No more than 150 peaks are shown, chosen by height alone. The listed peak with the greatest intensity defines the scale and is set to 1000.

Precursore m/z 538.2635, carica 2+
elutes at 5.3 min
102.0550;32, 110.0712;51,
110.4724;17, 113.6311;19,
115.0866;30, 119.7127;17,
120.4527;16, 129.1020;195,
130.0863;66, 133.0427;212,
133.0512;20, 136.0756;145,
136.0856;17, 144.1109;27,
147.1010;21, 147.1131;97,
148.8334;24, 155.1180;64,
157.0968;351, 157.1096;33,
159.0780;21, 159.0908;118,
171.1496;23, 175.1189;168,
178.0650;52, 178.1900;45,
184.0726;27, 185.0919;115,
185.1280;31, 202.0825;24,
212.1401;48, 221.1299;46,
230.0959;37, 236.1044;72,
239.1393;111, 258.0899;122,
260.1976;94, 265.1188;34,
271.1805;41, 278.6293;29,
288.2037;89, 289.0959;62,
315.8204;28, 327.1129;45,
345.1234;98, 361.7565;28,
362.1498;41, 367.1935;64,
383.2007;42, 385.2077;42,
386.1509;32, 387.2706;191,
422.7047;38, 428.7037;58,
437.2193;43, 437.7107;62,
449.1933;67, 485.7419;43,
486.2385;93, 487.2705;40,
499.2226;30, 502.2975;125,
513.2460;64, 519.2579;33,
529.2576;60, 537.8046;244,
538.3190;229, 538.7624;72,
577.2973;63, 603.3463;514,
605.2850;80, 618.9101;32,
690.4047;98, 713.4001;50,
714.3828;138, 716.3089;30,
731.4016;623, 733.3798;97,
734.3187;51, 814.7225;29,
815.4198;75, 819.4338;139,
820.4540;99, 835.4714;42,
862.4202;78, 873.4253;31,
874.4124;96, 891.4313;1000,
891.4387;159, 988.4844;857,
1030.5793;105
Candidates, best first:
  SPC[Carbamidomethyl]QTDVLR [99%]
PTMs: carbamidomethylation on C3
Elemental formula: C43H74N14O16S
Theoretical neutral mass: 1074.5128 Da
Share of listed intensity explained: 48%
Bonds covered: 8 of 8
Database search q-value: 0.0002
Precursor neutral mass: 1074.512 Da
Residues the ladder does not order: none
Annotation:
y1: 175.1189
y2: 288.2037
y3: 387.2706
y4: 502.2975
y5: 603.3463
y6: 731.4016
y7: 891.4387
y8: 988.4844
b2: 185.0919
b3: 345.1234
y1-H2O: 157.1096
y2-NH3: 271.1805
y6-H2O: 713.4001
y6-NH3: 714.3828
y7-H2O: 873.4253
y7-NH3: 874.4124
y7-H2O^2: 437.2193
y7-NH3^2: 437.7107
y8-H2O^2: 485.7419
y8-NH3^2: 486.2385
b3-H2O: 327.1129
a2: 157.0968
prec-H2O^2: 529.2576
internal PC[Carbamidomethyl]-CO: 230.0959
internal PC[Carbamidomethyl]: 258.0899
internal C[Carbamidomethyl]Q: 289.0959
internal PC[Carbamidomethyl]Q: 386.1509
imm. C(cam): 133.0427

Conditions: Recorded for this sample: material: cells. Proteins were cut into peptides with trypsin. Instrument | Orbitrap Fusion Lumos.